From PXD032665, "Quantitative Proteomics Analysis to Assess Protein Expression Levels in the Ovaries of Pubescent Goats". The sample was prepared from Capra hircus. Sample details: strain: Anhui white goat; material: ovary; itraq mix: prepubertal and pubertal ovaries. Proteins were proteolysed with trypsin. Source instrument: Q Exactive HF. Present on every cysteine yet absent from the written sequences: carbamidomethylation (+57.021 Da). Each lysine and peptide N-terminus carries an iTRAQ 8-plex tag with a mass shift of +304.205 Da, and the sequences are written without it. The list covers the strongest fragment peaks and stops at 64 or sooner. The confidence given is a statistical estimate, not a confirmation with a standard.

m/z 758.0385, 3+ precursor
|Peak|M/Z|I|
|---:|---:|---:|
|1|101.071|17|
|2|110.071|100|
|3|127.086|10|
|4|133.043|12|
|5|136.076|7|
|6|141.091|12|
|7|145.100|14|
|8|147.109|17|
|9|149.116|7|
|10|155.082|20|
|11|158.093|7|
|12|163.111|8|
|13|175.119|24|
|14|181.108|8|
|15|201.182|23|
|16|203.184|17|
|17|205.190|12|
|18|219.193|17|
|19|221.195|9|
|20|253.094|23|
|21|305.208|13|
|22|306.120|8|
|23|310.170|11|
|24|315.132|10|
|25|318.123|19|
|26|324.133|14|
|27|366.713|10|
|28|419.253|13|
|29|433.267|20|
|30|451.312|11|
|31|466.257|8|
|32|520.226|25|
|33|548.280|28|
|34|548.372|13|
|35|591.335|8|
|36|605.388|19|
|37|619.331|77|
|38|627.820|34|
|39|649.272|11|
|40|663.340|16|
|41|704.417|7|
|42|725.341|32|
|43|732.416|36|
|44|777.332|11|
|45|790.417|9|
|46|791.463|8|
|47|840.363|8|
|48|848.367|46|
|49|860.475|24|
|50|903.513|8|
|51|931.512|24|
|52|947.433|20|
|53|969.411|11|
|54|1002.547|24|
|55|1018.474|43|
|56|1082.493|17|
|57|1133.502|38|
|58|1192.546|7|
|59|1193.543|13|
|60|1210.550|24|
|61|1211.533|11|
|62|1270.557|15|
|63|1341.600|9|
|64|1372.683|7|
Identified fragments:
y1 +R	175.119
y4 +GQC	520.226
y5 +E	649.272
y6 +Q	777.332
y7 +A	848.367
y8 +V	947.433
y9 +A	1018.474
y10 +D	1133.502
y11 +H	1270.557
y12 +A	1341.600
b1 +N	419.253
b3 +EA	619.331
b4 +I	732.416
b5 +Q	860.475
b6 +A	931.512
b7 +A	1002.547
b9++ +HD	627.820
b10++ +A	663.340
y1-NH3	158.093
y2-NH3	318.123
a3	591.335
a4	704.417
a6	903.513
HD internal	253.094
QEG internal	315.132
Imm-Q	101.071
Imm-H	110.071
Imm-C(cam)	133.043
Match: NEAIQAAHDAVAQEGQCR
Confidence: 99%
Modifications: only the fixed ones
Formula: C85[13C]7H150N31[15N]O33S
Calculated monoisotopic mass: 2271.0969 Da
Intensity explained: 59%
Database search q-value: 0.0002
Neutral mass: 2271.094 Da
Order taken from the database: E2-A3, G15-C17